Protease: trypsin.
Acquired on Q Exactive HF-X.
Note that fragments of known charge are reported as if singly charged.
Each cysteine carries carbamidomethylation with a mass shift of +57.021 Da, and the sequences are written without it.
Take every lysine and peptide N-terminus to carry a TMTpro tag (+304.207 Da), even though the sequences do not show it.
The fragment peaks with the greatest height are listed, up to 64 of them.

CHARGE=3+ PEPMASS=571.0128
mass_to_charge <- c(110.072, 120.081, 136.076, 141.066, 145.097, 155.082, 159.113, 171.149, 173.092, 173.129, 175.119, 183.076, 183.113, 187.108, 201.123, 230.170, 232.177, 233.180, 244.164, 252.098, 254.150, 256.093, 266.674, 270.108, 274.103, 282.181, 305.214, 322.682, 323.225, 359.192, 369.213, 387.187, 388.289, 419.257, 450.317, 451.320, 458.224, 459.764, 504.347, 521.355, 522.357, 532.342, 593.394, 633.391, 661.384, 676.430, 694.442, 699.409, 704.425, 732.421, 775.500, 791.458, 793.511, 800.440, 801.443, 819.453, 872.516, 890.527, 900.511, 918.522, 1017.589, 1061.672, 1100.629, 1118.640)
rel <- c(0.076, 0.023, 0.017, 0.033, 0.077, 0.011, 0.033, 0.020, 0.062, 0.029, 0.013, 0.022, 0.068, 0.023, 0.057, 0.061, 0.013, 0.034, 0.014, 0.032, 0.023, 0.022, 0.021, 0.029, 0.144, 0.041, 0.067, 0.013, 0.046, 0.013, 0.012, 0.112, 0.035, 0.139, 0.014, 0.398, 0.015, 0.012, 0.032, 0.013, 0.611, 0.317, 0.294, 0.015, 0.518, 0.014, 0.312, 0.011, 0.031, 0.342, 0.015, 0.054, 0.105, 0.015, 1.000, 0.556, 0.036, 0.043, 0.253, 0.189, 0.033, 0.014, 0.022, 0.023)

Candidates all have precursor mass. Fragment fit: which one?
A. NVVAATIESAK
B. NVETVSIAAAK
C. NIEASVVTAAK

The answer is C. The counts of b and y ions that match are 3 for A, 5 for B and 13 for C.

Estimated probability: 99%
Ions assigned: y(1)+ = 451.320, y(2)+ = 522.357, y(3)+ = 593.394, y(4)+ = 694.442, y(5)+ = 793.511, b(1)+ = 419.257, b(2)+ = 532.342, b(3)+ = 661.384, b(4)+ = 732.421, b(5)+ = 819.453, b(6)+ = 918.522, b(7)+ = 1017.589, b(8)+ = 1118.640, y(4)-H2O+ = 676.430, y(5)-H2O+ = 775.500, b(5)-H2O+ = 801.443, b(6)-H2O+ = 900.511, b(8)-H2O+ = 1100.629, a(2)+ = 504.347, a(3)+ = 633.391, a(4)+ = 704.425, a(5)+ = 791.458, a(6)+ = 890.527, int. TA-CO = 145.097, int. TA-H2O = 155.082, int. SV-CO = 159.113, int. TA = 173.092, int. VT-CO = 173.129, int. VT-H2O = 183.113, int. SV = 187.108, int. VT = 201.123, int. EASV = 387.187, cleaved tag = 305.214